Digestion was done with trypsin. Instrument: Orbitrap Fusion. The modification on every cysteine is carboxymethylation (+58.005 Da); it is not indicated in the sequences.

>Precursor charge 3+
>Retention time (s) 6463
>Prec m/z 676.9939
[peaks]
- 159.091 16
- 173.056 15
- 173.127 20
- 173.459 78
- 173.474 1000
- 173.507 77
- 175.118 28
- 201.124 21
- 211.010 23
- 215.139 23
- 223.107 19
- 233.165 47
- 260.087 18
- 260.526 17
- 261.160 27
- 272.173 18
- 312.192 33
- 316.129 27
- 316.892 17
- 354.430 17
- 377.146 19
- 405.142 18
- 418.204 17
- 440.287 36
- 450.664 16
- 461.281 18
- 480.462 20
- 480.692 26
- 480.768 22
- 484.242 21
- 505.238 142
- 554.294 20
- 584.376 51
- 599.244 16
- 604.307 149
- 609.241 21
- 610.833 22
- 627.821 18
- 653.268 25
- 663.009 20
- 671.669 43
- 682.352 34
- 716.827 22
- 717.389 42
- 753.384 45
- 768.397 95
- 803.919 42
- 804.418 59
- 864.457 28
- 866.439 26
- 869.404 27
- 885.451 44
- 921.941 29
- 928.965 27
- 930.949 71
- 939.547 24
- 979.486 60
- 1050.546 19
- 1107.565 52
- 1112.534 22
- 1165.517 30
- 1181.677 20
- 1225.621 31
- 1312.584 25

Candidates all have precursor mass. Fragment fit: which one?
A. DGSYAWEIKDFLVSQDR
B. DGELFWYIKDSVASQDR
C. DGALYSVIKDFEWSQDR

Pick A, DGSYAWEIKDFLVSQDR.

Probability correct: 99%
Ions assigned: y1 (175.118); y3 (418.204); y4 (505.238); y5 (604.307); y6 (717.389); y7 (864.457); y8 (979.486); y9²⁺ (554.294); y10²⁺ (610.833); y12²⁺ (768.397); y13²⁺ (803.919); y14²⁺ (885.451); y15²⁺ (928.965); b2 (173.056); b3 (260.087); b10 (1165.517); b11 (1312.584); b4-H2O (405.142); immonium W (159.091); y13²⁺ isotope (804.418)